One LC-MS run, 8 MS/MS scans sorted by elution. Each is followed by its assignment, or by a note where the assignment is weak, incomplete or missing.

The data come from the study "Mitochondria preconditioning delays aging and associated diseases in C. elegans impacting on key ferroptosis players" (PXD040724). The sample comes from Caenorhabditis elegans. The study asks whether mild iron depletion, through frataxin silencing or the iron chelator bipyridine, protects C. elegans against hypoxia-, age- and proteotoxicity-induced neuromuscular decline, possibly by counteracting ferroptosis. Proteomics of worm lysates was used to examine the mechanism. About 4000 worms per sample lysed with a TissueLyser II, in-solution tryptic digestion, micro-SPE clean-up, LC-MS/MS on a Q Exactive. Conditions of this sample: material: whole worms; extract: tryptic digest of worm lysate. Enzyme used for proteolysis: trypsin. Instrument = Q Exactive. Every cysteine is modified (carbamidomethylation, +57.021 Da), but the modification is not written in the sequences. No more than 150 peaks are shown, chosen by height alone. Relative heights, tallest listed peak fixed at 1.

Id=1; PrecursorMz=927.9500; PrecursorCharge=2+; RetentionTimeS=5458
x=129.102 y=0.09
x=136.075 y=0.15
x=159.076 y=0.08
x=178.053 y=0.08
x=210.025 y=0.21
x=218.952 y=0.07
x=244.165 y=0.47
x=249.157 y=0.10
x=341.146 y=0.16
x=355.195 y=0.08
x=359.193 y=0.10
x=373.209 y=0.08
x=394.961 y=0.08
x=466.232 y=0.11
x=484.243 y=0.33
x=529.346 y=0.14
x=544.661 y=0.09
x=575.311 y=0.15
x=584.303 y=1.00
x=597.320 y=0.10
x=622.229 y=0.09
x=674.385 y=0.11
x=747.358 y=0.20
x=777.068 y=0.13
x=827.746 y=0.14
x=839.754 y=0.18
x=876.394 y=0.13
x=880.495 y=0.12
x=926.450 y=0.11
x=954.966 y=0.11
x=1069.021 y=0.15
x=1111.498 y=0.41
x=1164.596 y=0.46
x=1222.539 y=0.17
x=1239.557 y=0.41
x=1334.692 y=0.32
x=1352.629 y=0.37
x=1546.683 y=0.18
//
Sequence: SALTEIQSNYYPNEPK as its M+1 isotope (prob. 99%)
PTMs: none; Chemical formula: C82H124N20O29; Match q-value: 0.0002; Observed mass: 1853.885 Da (M+1 peak); Residues the ladder does not order: S1-A2, L3-T4, S8-Y10, P12-E14, P15-K16
Peak identities: [(584.303, "y5"), (244.165, "y2"), (1239.557, "y10"), (1111.498, "y9"), (1352.629, "y11"), (484.243, "b5-H2O"), (747.358, "y6"), (1222.539, "y10-NH3"), (341.146, "PNE internal"), (136.075, "immonium Y"), (597.320, "b6-H2O"), (129.102, "y1-H2O"), (355.195, "b4-H2O"), (373.209, "b4"), (159.076, "b2")]

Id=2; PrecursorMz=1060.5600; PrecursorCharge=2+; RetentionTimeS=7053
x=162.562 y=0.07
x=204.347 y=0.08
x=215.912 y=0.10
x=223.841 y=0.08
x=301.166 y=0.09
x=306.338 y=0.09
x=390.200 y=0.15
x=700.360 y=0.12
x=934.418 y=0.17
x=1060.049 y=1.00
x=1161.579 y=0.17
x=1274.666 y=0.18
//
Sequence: LFELQDVIVKDSNTDVGAR as its M+1 isotope (prob. 60%) or something else (prob. 40%)
Observed mass: 2119.105 Da (M+1 peak)
Peak identities: [(1060.049, "parent^2"), (1274.666, "y12"), (934.418, "y9"), (1161.579, "y11"), (390.200, "b3")]

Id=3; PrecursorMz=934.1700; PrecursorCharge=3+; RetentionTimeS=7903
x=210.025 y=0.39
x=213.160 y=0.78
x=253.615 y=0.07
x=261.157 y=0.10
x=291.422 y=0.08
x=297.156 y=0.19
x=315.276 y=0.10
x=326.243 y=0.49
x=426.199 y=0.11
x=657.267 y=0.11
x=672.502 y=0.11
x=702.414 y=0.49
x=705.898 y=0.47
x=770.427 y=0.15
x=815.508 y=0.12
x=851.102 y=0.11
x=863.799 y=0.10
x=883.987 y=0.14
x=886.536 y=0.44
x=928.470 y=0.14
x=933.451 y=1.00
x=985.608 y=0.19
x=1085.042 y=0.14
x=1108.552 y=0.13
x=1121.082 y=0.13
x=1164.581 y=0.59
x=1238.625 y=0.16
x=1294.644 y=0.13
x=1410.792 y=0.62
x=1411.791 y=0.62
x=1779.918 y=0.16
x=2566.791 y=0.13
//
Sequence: LVLFSACNQLDGAPAQEVAIGEAVAKK as its M+1 isotope (prob. 55%) or LVLFSACN(+0.98)QLDGAPAQEVAIGEAVAKK (prob. 25%) or LVLFSACNQ(+0.98)LDGAPAQEVAIGEAVAKK (prob. 10%)
Deamidation and a 13C precursor both add about 1 Da.
Observed mass: 2799.488 Da (M+1 peak)
Peak identities (first sequence): [(213.160, "b2"), (1411.791, "y14 iso1"), (1410.792, "y14"), (326.243, "b3"), (702.414, "y7"), (705.898, "y14^2"), (886.536, "y9"), (297.156, "PAQ internal"), (985.608, "y10"), (883.987, "y18^2"), (1085.042, "y21^2"), (815.508, "y8"), (426.199, "PAQE internal"), (261.157, "LF internal")]

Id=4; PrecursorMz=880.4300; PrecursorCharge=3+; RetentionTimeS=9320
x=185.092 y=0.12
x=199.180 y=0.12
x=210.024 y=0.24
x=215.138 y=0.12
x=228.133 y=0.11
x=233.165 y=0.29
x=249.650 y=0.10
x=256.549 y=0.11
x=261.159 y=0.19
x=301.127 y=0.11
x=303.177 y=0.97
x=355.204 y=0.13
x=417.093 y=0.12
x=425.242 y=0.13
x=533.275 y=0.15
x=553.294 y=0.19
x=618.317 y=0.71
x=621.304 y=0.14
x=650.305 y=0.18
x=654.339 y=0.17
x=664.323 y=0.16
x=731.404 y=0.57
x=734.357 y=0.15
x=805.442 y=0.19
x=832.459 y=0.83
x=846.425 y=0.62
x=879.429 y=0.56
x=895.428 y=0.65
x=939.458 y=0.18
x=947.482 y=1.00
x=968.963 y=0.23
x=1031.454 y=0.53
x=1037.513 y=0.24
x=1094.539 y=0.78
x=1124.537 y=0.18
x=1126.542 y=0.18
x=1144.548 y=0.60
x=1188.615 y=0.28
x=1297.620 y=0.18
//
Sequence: LFNWSYKDFGTNAFTDISLDQR as its M+1 isotope (prob. 80%) or LFN(+0.98)WSYKDFGTNAFTDISLDQR (prob. 5%) or something else (prob. 15%)
Deamidation and a 13C precursor both add about 1 Da.
Observed mass: 2638.268 Da (M+1 peak)
Peak identities (first sequence): [(947.482, "y8"), (303.177, "y2"), (1094.539, "y9"), (618.317, "y5"), (846.425, "y7"), (731.404, "y6"), (233.165, "a2"), (261.159, "b2"), (939.458, "b7"), (301.127, "NW internal")]

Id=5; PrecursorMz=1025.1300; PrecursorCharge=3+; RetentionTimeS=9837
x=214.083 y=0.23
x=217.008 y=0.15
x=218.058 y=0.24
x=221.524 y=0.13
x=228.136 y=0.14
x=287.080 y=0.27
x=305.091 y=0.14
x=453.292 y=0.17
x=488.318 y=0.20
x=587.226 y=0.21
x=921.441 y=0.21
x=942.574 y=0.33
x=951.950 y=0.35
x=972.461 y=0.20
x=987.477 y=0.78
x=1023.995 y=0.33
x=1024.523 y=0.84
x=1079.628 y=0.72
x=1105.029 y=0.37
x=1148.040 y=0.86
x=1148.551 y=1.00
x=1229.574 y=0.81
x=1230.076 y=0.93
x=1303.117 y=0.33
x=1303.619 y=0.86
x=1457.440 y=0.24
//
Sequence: GCSYFYSYAACCDFLQHNNLLSIIR as its M+1 isotope (prob. 90%)
PTMs: only the fixed ones; Chemical formula: C136H198N36O40S3; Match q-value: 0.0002; Observed mass: 3072.368 Da (M+1 peak); Residues the ladder does not order: G1-C2, S7-A9, A10-Q16, N18-L21, S22-R25
Peak identities: [(1148.551, "y19^2 iso1"), (1230.076, "y20^2 iso1"), (1148.040, "y19^2"), (1303.619, "y21^2 iso1"), (1229.574, "y20^2"), (987.477, "y16^2"), (1079.628, "y9"), (1303.117, "y21^2"), (942.574, "y8"), (287.080, "b3-H2O"), (218.058, "b2"), (488.318, "y4"), (228.136, "NL internal"), (305.091, "b3")]

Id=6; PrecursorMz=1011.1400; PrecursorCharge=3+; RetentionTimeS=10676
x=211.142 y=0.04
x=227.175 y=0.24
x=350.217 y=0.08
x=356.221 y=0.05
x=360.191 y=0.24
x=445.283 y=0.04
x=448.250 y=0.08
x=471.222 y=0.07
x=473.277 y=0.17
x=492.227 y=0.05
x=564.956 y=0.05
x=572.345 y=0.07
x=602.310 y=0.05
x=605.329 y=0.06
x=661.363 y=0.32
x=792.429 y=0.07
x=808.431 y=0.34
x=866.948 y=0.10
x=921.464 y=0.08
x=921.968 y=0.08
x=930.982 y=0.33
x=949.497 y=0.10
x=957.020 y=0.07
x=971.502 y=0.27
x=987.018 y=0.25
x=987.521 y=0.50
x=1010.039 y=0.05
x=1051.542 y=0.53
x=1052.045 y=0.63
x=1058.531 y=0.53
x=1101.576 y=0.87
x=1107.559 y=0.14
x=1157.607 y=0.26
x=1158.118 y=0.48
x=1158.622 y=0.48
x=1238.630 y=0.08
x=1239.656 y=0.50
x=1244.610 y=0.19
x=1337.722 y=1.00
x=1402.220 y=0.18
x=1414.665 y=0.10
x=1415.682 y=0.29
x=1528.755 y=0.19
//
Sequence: VHILDDVEWDNDSTFWSYFGGVSSVR as its M+1 isotope (prob. 80%) or VHILDDVEWDN(+0.98)DSTFWSYFGGVSSVR (prob. 5%)
Deamidation and a 13C precursor both add about 1 Da.
Observed mass: 3030.398 Da (M+1 peak)
Peak identities (first sequence): [(1058.531, "y10"), (808.431, "y8"), (661.363, "y7"), (971.502, "y9"), (1244.610, "y11"), (1107.559, "b9"), (350.217, "b3"), (448.250, "y4"), (921.464, "b8"), (792.429, "b7"), (445.283, "b4-H2O")]

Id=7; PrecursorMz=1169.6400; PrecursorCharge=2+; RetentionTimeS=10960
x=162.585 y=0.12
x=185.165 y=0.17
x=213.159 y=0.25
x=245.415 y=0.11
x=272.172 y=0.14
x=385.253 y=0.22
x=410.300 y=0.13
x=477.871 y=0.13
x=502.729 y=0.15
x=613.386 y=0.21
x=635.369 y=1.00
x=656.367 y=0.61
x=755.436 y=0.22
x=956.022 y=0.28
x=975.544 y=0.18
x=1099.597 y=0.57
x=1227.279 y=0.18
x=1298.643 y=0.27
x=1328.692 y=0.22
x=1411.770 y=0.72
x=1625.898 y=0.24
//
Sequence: VLVDPGMTILQACALVGVDIPR as its M+1 isotope (prob. 90%)
PTMs: only the fixed ones; Chemical formula: C103H177N27O30S2; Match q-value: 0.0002; Observed mass: 2337.265 Da (M+1 peak); Residues the ladder does not order: V1-L2, V3-D4, P5-M7, T8-I9, L10-A12, C13-L15, G17-D19, P21-R22
Peak identities: [(1411.770, "y13"), (656.367, "y6"), (1099.597, "y10"), (956.022, "y18^2"), (213.159, "b2"), (1625.898, "y15"), (385.253, "y3"), (755.436, "y7"), (185.165, "a2"), (272.172, "y2")]

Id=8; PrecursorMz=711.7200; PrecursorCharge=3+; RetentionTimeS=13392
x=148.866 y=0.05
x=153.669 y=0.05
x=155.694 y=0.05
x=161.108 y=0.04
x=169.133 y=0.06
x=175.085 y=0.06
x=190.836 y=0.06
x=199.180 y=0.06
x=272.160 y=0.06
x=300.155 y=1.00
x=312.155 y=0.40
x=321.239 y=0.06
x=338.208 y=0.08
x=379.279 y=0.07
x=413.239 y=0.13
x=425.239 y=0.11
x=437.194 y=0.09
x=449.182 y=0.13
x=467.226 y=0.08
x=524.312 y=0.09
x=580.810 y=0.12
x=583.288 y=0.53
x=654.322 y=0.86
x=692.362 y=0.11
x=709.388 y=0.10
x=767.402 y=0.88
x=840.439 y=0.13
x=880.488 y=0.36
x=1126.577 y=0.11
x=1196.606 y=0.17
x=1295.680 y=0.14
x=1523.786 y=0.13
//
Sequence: ADIIPVDIVANMIIASASYR as its M+1 isotope (prob. 90%)
PTMs: none; Chemical formula: C95H158N24O29S; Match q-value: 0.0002; Observed mass: 2132.138 Da (M+1 peak); Residues the ladder does not order: A1-I3, P5-V6, D7-I8, A10-M12, S16-R20
Peak identities: [(300.155, "b3"), (767.402, "y7"), (654.322, "y6"), (583.288, "y5"), (312.155, "PVD internal"), (880.488, "y8"), (1196.606, "y11"), (1295.680, "y12"), (413.239, "b4"), (1523.786, "y14"), (425.239, "IPVD internal"), (272.160, "a3")]